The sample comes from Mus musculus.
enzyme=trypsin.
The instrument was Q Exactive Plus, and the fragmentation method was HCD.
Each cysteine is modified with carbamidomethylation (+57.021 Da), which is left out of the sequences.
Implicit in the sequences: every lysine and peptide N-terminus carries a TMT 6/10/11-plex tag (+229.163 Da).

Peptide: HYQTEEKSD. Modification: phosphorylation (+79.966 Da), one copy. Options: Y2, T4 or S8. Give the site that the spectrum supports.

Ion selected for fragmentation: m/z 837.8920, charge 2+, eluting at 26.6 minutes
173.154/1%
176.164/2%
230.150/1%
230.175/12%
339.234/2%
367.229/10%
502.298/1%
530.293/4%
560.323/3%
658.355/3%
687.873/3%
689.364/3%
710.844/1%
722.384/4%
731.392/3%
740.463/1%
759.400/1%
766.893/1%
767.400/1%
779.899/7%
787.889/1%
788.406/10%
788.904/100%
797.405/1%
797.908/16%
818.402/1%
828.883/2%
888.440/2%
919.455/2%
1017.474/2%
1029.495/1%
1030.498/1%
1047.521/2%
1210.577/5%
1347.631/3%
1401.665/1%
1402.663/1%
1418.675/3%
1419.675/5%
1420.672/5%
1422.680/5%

Checked against b7 2+ at 687.873, b5 at 888.440 and b6 at 1017.474: S8 fits, no fit for T4. A modification at S8 accounts for b2 at 530.293, b3 at 658.355 and b7 2+ at 687.873, whereas one at Y2 does not. Assigned site S8: HYQTEEKS[Phospho]D.

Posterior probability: 99%
Peak annotations: 367.229 [b1], 530.293 [b2], 658.355 [b3], 759.400 [b4], 888.440 [b5], 1017.474 [b6], 687.873 [b7 2+], 560.323 [y3-H3PO4], 689.364 [y4-H3PO4], 818.402 [y5-H3PO4], 919.455 [y6-H3PO4], 1047.521 [y7-H3PO4], 1210.577 [y8-H3PO4], 722.384 [b8-H3PO4 2+], 339.234 [a1], 502.298 [a2], 788.904 [parent-H3PO4 2+], 828.883 [parent-H2O 2+]